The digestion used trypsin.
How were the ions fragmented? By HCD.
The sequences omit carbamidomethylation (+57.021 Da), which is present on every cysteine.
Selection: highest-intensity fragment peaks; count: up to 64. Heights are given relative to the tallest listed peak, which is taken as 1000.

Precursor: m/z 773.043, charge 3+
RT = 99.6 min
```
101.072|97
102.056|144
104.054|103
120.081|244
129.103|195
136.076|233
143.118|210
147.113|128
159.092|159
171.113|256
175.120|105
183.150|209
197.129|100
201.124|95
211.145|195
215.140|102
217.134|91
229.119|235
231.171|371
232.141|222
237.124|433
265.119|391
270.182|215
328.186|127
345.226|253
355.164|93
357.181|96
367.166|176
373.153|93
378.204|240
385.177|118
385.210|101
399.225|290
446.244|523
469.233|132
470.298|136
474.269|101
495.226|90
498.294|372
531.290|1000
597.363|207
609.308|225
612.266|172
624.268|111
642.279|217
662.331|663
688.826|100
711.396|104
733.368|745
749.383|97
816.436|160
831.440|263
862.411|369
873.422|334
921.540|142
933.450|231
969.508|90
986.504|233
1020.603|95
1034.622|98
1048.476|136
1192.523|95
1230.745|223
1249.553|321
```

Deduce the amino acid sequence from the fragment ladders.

For the precursor at m/z 773.043 in charge state 3+, the neutral mass is 2316.107 Da.

Here is the y series, read from the C-terminus and starting from water plus a proton (19.018):
y1 175.120: +156.102 = R
y2 232.141: +57.021 = G
y3 345.226: +113.085 = L/I
y4 474.269: +129.043 = E
y5 531.290: +57.021 = G
y6 662.331: +131.041 = M
y7 733.368: +71.037 = A
y8 862.411: +129.043 = E
y9 933.450: +71.039 = A
y10 1048.476: +115.026 = D
y12 1192.523: +144.047 = tentatively G + S, order unknown
y13 1249.553: +57.030 = G
From the last y ion to the intact peptide (MH+): 1067.56 = a stretch that the mass alone does not identify

b series, N-terminal residue first, counted from a proton (1.007):
b2 171.113: +170.106 = tentatively A + V, or G + L/I, order unknown
b3 270.182: +99.069 = V
b4 399.225: +129.043 = E
b5 498.294: +99.069 = V
b6 597.363: +99.069 = V
b? 969.508: +372.145 = a mass that would fit W + W

Across the two ladders, b 969.508 to the complement of y 1249.553: 99.06 = V

Putting the steps together: [gap 170.106]VEVV[gap 372.145]VG[gap 144.047]DAEAMGELGR. This is not a full sequence. L stands for leucine or isoleucine, which have the same mass.

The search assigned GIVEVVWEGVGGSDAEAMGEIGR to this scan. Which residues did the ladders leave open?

- GI: calculated 170.106, observed 170.106
- WEG: calculated 372.143, observed 372.145
- GS: calculated 144.053, observed 144.047
Peptide mass: 2316.106 Da (calculated).

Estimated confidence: 0.99
Annotation:
- y1, 175.12
- y2, 232.14
- y3, 345.23
- y4, 474.27
- y5, 531.29
- y6, 662.33
- y7, 733.37
- y8, 862.41
- y9, 933.45
- y10, 1048.48
- y12, 1192.52
- y13, 1249.55
- b2, 171.11
- b3, 270.18
- b4, 399.23
- b5, 498.29
- b6, 597.36
- b9, 969.51
- a2, 143.12
- a5, 470.30
- int(VE-CO), 201.12
- int(VE), 229.12
- int(VEV), 328.19
- int(WEG), 373.15
- imm. E, 102.06
- imm. M, 104.05
- imm. W, 159.09